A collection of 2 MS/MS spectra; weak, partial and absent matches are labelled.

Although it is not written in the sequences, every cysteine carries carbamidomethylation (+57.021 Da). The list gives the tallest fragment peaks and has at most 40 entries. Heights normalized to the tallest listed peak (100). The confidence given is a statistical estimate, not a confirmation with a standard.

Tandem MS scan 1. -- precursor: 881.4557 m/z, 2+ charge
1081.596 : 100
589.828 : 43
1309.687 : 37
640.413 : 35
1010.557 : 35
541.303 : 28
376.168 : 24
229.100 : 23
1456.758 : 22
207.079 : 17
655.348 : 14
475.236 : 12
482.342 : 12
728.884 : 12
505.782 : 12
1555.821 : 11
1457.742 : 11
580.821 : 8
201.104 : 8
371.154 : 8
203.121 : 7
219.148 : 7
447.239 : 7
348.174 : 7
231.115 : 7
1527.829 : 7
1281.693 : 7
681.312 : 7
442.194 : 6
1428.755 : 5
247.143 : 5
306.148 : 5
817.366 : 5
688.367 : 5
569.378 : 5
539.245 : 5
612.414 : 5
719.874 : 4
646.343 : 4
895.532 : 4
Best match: RVIISAPSADAPMFVMG
Assignment confidence: tentative
Also possible: RVILSAPSADAPMFVMG [tentative]
These differ only by I and L, which have the same mass.
Measured neutral mass: 1760.897 Da
Fragment matches under the best match:
- b11, 1081.596
- b12²⁺, 589.828
- b13, 1309.687
- b6, 640.413
- b10, 1010.557
- b11²⁺, 541.303
- int PMF, 376.168
- int PM, 229.100
- b14, 1456.758
- y2, 207.079
- b13²⁺, 655.348
- int PMFV, 475.236
- b4, 482.342
- b14²⁺, 728.884
- b10²⁺, 505.782
- b15, 1555.821
- b12-H2O²⁺, 580.821
- int PM-CO, 201.104
- int PSAD, 371.154
- int VM-CO, 203.121
- int FV-CO, 219.148
- int VM, 231.115
- a15, 1527.829
- a13, 1281.693
- y6, 681.312
- int PSADA, 442.194
- a14, 1428.755
- int FV, 247.143
- y3, 306.148
- b5, 569.378
- int PSADAP, 539.245
- a6, 612.414
- b14-H2O²⁺, 719.874
- b13-H2O²⁺, 646.343
- b9, 895.532

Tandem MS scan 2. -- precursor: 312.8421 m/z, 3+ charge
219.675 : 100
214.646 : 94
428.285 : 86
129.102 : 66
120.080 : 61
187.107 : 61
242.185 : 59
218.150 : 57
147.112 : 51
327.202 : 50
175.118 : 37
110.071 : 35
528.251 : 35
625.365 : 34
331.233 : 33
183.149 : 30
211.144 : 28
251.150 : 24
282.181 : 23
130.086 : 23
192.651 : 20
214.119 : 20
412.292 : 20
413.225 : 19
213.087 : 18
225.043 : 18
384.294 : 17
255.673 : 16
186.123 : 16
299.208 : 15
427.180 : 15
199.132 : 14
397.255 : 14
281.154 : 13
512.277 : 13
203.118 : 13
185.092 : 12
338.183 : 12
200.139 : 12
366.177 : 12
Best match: PDVDLHIK
Assignment confidence: tentative
Also possible: PDVDLHLK [tentative]
These differ only by I and L, which have the same mass.
Measured neutral mass: 935.504 Da
Fragment matches under the best match:
- y1-H2O, 129.102
- y2-H2O, 242.185
- y1, 147.112
- immonium H, 110.071
- y5, 625.365
- y1-NH3, 130.086
- b2, 213.087
- y4²⁺, 255.673
- b4, 427.180
- y3²⁺, 199.132
- y3, 397.255
- a2, 185.092

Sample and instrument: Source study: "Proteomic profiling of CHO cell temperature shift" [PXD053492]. Species: Cricetulus griseus. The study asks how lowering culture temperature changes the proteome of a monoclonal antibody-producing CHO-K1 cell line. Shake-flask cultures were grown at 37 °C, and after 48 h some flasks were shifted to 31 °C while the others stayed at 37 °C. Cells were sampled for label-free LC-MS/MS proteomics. Peptides were generated by digestion with trypsin. Mass spectrometer Orbitrap Eclipse, fragmentation HCD.